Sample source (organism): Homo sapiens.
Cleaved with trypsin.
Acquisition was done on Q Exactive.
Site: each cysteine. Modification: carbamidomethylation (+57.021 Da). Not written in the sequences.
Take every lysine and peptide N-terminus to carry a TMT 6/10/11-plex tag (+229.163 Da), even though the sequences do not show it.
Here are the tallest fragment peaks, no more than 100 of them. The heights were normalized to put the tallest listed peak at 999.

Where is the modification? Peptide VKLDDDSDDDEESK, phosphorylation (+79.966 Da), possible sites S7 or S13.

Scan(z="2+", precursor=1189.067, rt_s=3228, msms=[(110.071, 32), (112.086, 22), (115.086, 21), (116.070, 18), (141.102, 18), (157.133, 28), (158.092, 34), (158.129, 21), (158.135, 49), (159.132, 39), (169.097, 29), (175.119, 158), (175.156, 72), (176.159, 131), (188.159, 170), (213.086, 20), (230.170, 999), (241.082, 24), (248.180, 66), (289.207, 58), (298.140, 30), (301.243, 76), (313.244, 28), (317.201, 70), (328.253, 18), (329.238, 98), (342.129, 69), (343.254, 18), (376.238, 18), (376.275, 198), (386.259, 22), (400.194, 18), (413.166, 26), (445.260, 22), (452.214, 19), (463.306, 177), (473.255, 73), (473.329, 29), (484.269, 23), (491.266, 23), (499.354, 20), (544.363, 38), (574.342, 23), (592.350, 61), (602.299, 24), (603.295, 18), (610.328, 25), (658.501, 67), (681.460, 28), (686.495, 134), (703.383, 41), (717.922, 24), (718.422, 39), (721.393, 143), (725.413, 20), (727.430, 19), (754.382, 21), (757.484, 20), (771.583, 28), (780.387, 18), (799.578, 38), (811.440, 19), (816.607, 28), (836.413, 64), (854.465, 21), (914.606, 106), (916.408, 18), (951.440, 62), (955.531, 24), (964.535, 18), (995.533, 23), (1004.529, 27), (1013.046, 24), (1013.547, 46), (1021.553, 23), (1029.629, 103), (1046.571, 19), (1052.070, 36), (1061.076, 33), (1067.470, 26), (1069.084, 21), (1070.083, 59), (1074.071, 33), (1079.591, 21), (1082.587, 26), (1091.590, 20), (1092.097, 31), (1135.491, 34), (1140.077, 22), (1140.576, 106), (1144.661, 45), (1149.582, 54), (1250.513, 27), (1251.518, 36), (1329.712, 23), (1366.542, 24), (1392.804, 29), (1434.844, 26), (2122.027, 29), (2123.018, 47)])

Looking at y(2) at 463.306, y(4) at 721.393 and y(5) at 836.413, the match is with S7, not with S13. The modified site is S7, giving VKLDDDS[Phospho]DDDEESK.

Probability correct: 0.99
Annotated peaks:
ion	m/z
cleaved tag	230.17
a(1)	301.24
b(1)	329.24
y(1)	376.28
y(2)	463.31
y(3)-H2O	574.34
y(3)	592.35
a(2)	658.50
b(2)	686.50
y(4)-H2O	703.38
y(4)	721.39
a(3)	771.58
b(3)	799.58
y(5)	836.41
b(4)	914.61
y(6)	951.44
b(5)	1029.63
y(8)-H3PO4	1135.49
parent-H3PO4++	1140.08
b(6)	1144.66
y(9)-H3PO4	1250.51
y(9)-H3PO4 13C	1251.52